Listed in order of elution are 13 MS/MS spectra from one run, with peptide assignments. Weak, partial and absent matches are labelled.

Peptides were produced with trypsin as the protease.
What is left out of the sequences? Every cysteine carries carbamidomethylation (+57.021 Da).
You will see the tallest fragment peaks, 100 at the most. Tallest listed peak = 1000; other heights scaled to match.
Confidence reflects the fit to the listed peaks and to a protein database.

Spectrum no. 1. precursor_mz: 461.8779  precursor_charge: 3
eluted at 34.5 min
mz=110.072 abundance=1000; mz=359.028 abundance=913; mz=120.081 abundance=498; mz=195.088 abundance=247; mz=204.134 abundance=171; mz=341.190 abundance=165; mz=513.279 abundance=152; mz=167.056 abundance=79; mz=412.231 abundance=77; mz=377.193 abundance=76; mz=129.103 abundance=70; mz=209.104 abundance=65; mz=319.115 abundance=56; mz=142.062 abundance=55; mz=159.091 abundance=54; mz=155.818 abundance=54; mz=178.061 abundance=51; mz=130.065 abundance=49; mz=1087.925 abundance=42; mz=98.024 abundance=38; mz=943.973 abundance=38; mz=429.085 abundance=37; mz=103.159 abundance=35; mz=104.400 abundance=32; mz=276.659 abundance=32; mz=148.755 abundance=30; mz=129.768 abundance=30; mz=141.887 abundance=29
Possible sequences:
- NNGHWDFTAHGK: fairly confident
Bonds covered: 4 of 11
Stretches of unproven order: N1-F7, G11-K12
What each peak is:
110.072 Imm-H
120.081 Imm-F
129.103 y1-18
159.091 Imm-W
195.088 internal-GH
204.134 y2
209.104 internal-AH
341.190 y3
412.231 y4
513.279 y5

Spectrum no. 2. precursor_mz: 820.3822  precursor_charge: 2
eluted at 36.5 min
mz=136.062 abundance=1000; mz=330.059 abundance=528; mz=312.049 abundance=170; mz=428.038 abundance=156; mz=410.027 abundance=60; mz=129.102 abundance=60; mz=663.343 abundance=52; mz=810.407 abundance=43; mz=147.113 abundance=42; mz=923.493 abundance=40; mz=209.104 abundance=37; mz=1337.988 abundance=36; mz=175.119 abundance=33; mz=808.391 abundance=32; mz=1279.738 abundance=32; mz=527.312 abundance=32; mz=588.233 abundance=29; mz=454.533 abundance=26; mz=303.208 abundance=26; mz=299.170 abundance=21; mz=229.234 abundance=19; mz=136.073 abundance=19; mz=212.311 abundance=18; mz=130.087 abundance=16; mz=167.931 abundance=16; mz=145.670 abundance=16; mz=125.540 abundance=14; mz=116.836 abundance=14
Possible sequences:
- TADDNAELFTGSDRK: fairly confident
Bonds covered: 5 of 14
Stretches of unproven order: T1-A6, T10-R14
What each peak is:
129.102 y1-18
130.087 y1-17
147.113 y1
588.233 b6
663.343 y6
810.407 y7
923.493 y8

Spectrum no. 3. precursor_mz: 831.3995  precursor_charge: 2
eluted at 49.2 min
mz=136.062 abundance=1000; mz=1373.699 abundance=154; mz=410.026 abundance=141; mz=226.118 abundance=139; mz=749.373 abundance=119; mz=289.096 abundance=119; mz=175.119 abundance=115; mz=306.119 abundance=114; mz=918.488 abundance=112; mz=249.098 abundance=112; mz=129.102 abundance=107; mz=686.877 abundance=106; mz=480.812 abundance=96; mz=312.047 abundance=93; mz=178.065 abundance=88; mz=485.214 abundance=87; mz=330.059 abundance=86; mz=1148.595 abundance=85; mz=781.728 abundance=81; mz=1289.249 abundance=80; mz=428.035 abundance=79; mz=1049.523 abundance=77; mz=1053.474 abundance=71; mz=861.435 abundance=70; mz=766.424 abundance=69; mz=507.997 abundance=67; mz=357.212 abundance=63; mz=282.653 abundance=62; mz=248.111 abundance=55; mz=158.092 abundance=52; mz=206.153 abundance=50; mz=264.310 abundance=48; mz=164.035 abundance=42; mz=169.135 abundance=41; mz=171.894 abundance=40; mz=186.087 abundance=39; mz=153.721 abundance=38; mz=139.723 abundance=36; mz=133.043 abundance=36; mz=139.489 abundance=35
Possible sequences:
- CQPQVMGACLTQIR: leaning
- CQPQVMGACLTQLR: doubtful
What each peak is (best match):
133.043 a1
158.092 y1-17
175.119 y1
289.096 b2
918.488 y8
1049.523 y9
1148.595 y10
1373.699 y12

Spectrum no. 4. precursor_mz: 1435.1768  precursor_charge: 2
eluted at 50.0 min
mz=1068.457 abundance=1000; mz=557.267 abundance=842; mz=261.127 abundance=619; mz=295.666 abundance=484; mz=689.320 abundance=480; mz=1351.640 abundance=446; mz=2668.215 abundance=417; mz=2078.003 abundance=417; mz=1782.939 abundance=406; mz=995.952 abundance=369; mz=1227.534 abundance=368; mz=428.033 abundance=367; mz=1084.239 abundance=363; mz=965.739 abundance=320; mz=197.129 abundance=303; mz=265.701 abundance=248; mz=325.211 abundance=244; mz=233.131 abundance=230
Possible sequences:
- M(ox)ILTDGKPTVDDDTGLISYEDQQGNK: tentative
What each peak is:
197.129 b2-64
233.131 a2
261.127 b2
557.267 y5-17
689.320 y6
1068.457 y9
1351.640 y12

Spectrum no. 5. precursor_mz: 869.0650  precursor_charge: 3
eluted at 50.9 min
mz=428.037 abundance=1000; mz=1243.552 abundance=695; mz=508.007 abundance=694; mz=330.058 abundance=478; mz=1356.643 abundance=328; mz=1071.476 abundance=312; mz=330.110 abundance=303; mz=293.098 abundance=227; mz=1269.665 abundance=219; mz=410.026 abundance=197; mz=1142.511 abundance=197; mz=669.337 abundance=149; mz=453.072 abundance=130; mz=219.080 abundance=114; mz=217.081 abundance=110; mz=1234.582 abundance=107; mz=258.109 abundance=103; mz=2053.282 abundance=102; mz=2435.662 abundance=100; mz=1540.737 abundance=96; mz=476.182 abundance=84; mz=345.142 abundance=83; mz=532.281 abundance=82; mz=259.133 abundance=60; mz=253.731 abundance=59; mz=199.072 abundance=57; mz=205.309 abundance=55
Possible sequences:
- MSEQITCSQALLTAGNACHEIDR: fairly confident
Bonds covered: 9 of 22
Stretches of unproven order: M1-S2, E3-Q4, I5-Q9, A10-L11, G15-C18, E20-R23
What each peak is:
219.080 b2
330.110 b3-18
345.142 internal-SEQ
476.182 b4
532.281 y4
669.337 y5
1071.476 y9
1142.511 y10
1243.552 y11
1356.643 y12
1540.737 y14

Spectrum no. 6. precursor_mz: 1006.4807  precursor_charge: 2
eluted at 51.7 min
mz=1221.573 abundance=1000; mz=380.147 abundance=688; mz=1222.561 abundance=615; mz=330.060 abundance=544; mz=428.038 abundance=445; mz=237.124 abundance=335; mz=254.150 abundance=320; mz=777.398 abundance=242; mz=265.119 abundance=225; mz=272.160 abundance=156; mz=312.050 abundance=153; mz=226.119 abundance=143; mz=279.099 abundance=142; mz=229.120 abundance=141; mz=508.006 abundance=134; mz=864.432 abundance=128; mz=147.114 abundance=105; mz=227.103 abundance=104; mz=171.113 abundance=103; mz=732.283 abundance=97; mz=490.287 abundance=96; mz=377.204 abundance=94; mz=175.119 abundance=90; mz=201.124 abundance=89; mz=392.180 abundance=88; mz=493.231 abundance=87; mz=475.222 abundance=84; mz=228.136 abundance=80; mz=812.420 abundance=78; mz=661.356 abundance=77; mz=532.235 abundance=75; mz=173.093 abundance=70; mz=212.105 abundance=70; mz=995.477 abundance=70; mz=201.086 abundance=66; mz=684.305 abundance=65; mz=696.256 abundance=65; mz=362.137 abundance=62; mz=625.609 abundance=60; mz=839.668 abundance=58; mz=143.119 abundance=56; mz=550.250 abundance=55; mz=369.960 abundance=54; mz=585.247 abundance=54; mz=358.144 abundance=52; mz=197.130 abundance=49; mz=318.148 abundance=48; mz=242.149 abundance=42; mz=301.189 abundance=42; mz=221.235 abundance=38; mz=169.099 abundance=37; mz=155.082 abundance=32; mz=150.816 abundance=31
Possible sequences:
- VATYDLQPEMSSAELTEK: confident
Bonds covered: 10 of 17
Stretches of unproven order: V1-A2, Y4-D5, L6-Q7, P8-E9, S12-E14, T16-E17
What each peak is:
143.119 a2
147.114 y1
171.113 b2
254.150 b3-18
272.160 b3
358.144 internal-PEM
362.137 internal-TYD-18
377.204 y3
380.147 internal-TYD
392.180 internal-YDL
490.287 y4
493.231 internal-TYDL
532.235 b5-18
550.250 b5
777.398 y7
864.432 y8
995.477 y9
1221.573 y11

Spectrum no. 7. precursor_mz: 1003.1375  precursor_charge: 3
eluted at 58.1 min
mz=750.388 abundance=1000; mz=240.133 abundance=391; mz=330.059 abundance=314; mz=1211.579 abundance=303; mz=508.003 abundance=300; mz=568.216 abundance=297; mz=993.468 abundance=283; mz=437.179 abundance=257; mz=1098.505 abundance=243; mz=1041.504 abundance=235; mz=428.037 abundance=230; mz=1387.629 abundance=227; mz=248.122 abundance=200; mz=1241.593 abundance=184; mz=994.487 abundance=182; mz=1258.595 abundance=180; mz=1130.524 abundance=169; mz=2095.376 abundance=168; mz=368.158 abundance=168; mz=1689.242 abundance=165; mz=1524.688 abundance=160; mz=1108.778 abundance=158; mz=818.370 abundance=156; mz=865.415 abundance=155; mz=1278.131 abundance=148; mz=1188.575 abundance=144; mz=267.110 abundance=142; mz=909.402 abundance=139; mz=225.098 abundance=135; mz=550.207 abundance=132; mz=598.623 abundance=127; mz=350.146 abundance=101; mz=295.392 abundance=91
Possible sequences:
- ETHSMLLDVLSEQHEQHQDLFNSNR: fairly confident
Bonds covered: 10 of 24
Stretches of unproven order: E1-H3, S4-M5, D8-Q13, L20-R25
What each peak is:
225.098 internal-HS
267.110 internal-HE
350.146 b3-18
368.158 b3
437.179 b4-18
568.216 b5-18
750.388 y6
818.370 y13-17^2
865.415 y7
909.402 b8-18
993.468 y8
1098.505 y18^2
1130.524 y9
1211.579 y20^2
1258.595 y10
1387.629 y11
1524.688 y12

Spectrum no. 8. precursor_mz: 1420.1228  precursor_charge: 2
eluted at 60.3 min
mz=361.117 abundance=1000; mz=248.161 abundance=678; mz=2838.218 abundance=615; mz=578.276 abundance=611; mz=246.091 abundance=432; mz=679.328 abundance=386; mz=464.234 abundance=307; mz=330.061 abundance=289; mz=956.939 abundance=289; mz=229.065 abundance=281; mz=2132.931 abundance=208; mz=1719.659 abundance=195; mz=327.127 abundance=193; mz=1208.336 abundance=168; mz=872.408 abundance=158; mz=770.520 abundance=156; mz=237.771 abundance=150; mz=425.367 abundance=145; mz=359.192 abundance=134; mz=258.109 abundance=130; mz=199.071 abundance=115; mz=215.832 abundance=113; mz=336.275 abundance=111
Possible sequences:
- NMDLEQECEQLREELNETNSETK: fairly confident
Bonds covered: 6 of 22
Stretches of unproven order: N1-M2, L4-E17, S20-E21, T22-K23
What each peak is:
229.065 b2-17
246.091 b2
248.161 y2
258.109 internal-EQ
359.192 y3-18
361.117 b3
464.234 y4
578.276 y5
679.328 y6

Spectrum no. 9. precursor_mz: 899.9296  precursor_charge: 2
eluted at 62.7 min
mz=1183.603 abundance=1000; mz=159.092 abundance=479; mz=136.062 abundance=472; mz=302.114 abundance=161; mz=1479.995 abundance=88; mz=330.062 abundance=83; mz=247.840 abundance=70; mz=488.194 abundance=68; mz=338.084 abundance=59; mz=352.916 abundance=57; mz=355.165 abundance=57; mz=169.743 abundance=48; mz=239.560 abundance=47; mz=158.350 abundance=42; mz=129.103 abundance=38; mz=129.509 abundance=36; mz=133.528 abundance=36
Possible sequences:
- WDWQPEAVNEALNAR: tentative
What each peak is:
159.092 Imm-W
302.114 b2
488.194 b3
1183.603 y11

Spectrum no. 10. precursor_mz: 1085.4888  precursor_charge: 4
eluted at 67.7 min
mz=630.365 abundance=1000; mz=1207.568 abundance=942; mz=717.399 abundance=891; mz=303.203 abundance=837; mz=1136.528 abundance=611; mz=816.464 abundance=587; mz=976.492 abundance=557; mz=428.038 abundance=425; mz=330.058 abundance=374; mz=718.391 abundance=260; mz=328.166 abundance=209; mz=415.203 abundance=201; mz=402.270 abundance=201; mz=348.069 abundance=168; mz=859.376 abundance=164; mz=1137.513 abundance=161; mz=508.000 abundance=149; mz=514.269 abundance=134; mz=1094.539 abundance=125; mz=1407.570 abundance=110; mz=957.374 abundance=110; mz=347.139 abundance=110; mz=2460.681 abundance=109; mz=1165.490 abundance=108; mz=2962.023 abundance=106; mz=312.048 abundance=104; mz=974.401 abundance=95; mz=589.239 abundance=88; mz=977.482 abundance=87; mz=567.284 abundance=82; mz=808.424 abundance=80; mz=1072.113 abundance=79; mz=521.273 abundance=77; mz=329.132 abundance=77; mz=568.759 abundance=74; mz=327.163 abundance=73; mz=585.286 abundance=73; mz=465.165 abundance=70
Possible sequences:
- VSIDTSSLQYENDDLMRPDFNNDDYAIACCVSPMVVGK: tentative
What each peak is:
303.203 y3
347.139 internal-CVS
402.270 y4
415.203 internal-VSPM
465.165 internal-DDYA
568.759 y10^2
585.286 b6-18
630.365 y6
717.399 y7
816.464 y8
976.492 y9
1094.539 b10
1136.528 y10
1207.568 y11

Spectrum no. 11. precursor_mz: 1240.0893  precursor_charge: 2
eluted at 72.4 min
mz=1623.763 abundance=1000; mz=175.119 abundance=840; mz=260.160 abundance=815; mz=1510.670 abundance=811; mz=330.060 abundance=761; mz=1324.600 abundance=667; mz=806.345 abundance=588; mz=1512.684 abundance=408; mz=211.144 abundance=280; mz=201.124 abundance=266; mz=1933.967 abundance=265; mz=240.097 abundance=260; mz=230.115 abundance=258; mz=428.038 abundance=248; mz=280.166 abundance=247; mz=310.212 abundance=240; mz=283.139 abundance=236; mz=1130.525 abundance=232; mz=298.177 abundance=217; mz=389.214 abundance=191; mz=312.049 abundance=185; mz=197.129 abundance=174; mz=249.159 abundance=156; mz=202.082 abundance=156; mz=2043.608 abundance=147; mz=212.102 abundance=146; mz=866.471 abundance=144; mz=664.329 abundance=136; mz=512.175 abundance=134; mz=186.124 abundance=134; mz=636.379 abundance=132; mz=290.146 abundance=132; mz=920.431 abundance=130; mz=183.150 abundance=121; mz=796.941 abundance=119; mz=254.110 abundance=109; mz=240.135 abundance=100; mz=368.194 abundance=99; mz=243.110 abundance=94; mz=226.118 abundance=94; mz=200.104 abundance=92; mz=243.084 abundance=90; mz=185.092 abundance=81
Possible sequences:
- SNNGSSPLVLWYNQLGMNDVDR: fairly confident
Bonds covered: 8 of 21
Stretches of unproven order: S1-N2, N3-V9, Y12-L15, G16-D19
What each peak is:
175.119 y1
202.082 b2
280.166 internal-SPL-18
290.146 y2
298.177 internal-SPL
310.212 internal-PLV
389.214 y3
806.345 y7
1324.600 y11
1510.670 y12
1623.763 y13

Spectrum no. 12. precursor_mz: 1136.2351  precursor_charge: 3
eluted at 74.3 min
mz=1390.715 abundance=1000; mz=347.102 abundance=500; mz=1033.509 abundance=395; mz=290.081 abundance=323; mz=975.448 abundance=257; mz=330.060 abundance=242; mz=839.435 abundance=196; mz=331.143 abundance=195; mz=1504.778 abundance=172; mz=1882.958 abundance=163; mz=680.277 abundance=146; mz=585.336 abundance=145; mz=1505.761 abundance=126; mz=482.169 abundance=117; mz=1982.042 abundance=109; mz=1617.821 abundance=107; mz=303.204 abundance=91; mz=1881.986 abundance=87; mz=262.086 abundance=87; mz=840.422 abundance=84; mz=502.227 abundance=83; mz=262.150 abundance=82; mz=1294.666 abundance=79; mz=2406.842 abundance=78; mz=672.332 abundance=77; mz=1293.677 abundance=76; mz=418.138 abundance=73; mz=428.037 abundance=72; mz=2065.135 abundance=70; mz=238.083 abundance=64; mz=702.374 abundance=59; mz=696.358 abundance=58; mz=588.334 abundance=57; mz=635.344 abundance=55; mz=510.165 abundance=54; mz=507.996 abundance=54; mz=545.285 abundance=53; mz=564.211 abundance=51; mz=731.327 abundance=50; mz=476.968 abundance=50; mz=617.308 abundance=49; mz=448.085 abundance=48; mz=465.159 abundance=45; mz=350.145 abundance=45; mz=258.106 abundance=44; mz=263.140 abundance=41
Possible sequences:
- AVCEGYVYNSIGIVTYLNPFIGHHNGDIVGK: fairly confident
Bonds covered: 12 of 30
Stretches of unproven order: A1-C3, E4-Y6, V7-V14, T15-Y16, F20-I21, G22-H23, G26-I28, V29-K31
What each peak is:
262.086 internal-CE-28
263.140 internal-YV
290.081 internal-CE
303.204 y3
331.143 b3
347.102 internal-CEG
510.165 internal-CEGY
588.334 y6
680.277 b6
702.374 y7
839.435 y8
1033.509 y10
1293.677 y12
1390.715 y13
1504.778 y14
1617.821 y15
1881.986 y17

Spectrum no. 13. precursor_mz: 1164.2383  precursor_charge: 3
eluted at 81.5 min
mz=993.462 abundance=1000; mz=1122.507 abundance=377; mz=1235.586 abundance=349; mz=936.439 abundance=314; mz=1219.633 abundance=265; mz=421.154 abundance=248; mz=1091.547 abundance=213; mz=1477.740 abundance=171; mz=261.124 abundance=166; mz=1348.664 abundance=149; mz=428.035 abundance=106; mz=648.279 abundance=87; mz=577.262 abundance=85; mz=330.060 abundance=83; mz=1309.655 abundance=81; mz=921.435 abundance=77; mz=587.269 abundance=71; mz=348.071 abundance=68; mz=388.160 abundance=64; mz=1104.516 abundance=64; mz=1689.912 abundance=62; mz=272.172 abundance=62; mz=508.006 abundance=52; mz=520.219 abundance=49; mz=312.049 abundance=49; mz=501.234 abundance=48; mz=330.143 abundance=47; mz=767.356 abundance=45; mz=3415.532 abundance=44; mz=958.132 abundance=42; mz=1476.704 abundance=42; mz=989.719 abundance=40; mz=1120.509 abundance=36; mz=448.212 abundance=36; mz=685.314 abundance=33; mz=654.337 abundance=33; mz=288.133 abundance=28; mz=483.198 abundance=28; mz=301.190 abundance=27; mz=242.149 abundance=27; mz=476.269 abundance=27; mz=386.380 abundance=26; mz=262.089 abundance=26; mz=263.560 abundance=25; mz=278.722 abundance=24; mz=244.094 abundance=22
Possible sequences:
- DADGNVLVHGIFASVPYCVQLLEGPYVETDGR: fairly confident
Bonds covered: 12 of 31
Stretches of unproven order: D1-L7, V8-H9, G10-I11, F12-A13, S14-V19, P25-V27, T29-R32
What each peak is:
242.149 internal-QL
244.094 internal-ADG
261.124 internal-PY
330.143 y3-17
421.154 internal-PYC
448.212 y4
520.219 internal-VPYC
577.262 y5
648.279 internal-PYCVQ
685.314 b7
767.356 b8-17
921.435 b9
936.439 y8
993.462 y9
1091.547 b11
1104.516 y10-18
1122.507 y10
1235.586 y11
1309.655 b13
1348.664 y12
1476.704 y13
1477.740 b15-18